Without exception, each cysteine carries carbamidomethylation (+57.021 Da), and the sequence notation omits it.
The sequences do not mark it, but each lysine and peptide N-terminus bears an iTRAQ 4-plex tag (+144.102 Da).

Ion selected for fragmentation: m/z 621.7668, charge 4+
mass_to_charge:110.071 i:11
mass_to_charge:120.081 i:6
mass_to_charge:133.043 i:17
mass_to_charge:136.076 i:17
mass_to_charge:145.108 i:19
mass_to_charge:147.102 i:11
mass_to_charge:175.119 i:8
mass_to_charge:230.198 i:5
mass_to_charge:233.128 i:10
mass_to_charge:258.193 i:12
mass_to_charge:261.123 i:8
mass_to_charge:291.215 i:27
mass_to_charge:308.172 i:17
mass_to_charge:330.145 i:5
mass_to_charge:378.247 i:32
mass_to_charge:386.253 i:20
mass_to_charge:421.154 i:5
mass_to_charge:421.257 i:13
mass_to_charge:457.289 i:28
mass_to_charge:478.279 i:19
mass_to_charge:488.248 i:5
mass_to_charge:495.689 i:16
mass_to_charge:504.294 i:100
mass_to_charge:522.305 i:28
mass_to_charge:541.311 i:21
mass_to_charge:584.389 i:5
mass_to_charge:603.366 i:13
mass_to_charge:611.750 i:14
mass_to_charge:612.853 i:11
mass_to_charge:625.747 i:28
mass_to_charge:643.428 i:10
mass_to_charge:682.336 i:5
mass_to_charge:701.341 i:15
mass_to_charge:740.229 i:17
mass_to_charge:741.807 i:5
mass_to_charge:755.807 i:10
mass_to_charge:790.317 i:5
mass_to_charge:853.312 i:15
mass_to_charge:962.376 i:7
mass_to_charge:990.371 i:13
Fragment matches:
291.215	y(1)
378.247	y(2)
541.311	y(3)
701.341	y(4)
740.229	b(4)
853.312	b(5)
990.371	b(6)
495.689	b(6)^2
625.747	b(8)^2
755.807	b(10)^2
962.376	a(6)
421.154	int PYC
110.071	imm. H
133.043	imm. C(cam)
136.076	imm. Y
145.108	intact tag
Assignment: CCCDLHPYPYCLCYSK
Probability: 99%
Alternative assignments: nothing close
Modifications: only the fixed ones; Formula: C101[13C]6H158N26[15N]2O30S5; Explained intensity: 43%; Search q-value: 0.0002; Neutral mass: 2483.038 Da; Peptide ends: one end was not made by the enzyme; Stretches of unproven order: C1-D4, P7-Y8, P9-Y10, C11-L12

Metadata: The sample material stems from Mus musculus. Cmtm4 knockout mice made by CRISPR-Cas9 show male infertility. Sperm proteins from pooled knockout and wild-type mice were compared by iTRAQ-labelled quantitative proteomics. Experimental condition: material: sperm; itraq mix: Cmtm4 knockout and wild type. Protein digestion was performed with trypsin. MS/MS acquired on Q Exactive.